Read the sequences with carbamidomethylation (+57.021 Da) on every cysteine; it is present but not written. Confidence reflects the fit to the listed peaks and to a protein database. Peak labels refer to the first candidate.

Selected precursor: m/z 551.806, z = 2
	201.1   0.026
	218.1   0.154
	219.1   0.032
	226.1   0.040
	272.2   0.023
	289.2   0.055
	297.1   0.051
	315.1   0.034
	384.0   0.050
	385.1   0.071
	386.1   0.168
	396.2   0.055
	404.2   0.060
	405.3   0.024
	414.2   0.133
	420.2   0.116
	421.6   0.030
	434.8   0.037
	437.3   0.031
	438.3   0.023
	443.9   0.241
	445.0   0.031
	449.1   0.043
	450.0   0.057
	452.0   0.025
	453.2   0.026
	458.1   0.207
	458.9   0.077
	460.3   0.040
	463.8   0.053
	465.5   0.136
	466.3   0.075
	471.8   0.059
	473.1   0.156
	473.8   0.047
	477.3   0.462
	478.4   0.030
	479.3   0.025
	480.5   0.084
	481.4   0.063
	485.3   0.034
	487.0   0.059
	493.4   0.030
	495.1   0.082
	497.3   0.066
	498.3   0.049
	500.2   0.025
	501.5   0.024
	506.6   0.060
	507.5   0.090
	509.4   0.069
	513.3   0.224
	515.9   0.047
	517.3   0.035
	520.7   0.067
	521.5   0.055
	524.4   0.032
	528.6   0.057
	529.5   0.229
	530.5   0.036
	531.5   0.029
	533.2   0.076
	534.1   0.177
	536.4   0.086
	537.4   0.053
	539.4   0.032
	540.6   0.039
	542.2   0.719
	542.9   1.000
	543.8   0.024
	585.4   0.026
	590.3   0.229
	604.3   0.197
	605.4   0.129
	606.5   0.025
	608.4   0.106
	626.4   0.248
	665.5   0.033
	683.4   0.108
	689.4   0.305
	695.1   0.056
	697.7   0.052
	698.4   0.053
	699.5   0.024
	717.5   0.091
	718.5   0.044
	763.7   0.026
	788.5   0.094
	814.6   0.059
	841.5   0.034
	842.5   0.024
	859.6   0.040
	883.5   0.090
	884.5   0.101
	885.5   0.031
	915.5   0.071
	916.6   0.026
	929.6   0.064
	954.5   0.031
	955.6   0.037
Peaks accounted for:
289.2	y2 +NR
420.2	y3 +M
477.3	y4 +G
590.3	y5 +I
689.4	y6 +V
788.5	y7 +V
859.6	y8 +A
414.2	b5
513.3	b6 +V
626.4	b7 +I
683.4	b8 +G
226.1	b3-H2O
297.1	b4-H2O
608.4	b7-H2O
665.5	b8-H2O
542.9	parent-H2O²⁺
478.4	y4 M+1
Top candidate: AATAVVIGMNR (very strong, 99%)
PTMs: none | Chemical formula: C46H83N15O14S | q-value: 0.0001 | Source protein: Uncharacterized protein (Tb04.2H8.690, Q583Y4) | Residues: 71-81 | Species: Trypanosoma brucei | Residues whose order the peaks leave open: A1-T3, N10-R11

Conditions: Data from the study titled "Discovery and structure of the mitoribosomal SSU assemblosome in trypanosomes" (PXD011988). Sample source (organism): Trypanosoma brucei brucei TREU927. The sample: strain: TREU927; material: affinity-purified mitoribosomal small subunit assembly intermediate. Protease used: trypsin. Instrument of acquisition: LTQ Orbitrap Elite. Fragment masses are of low resolution, good to about 0.5 m/z.